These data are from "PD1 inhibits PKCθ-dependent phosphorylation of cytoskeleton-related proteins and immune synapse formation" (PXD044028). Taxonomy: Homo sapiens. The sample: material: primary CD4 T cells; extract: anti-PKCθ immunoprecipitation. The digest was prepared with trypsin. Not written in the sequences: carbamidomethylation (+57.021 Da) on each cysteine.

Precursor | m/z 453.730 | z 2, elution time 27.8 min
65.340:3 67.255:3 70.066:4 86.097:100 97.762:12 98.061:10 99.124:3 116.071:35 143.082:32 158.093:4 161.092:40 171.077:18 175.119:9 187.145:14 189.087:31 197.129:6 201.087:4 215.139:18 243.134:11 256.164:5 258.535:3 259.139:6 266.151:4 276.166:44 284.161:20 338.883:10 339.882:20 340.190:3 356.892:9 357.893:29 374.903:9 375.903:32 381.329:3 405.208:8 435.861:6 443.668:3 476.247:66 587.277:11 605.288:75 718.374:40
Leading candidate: STLEAETR, probability 0.99
Molecular formula: C36H63N11O16
Theoretical neutral mass: 905.4454 Da
Intensity explained: 69%
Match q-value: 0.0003
Taxon: Homo sapiens
Precursor neutral mass: 905.445 Da
Order not shown by the fragments: S1-T2
Assigned peaks:
86.097  imm. L/I
158.093  y1-17
161.092  a2
171.077  b2-18
175.119  y1
187.145  internal-TL-28
189.087  b2
197.129  internal-TL-18
201.087  internal-EA
215.139  internal-TL
243.134  internal-LE
259.139  y2-17
276.166  y2
284.161  b3-18
405.208  y3
476.247  y4
587.277  y5-18
605.288  y5
718.374  y6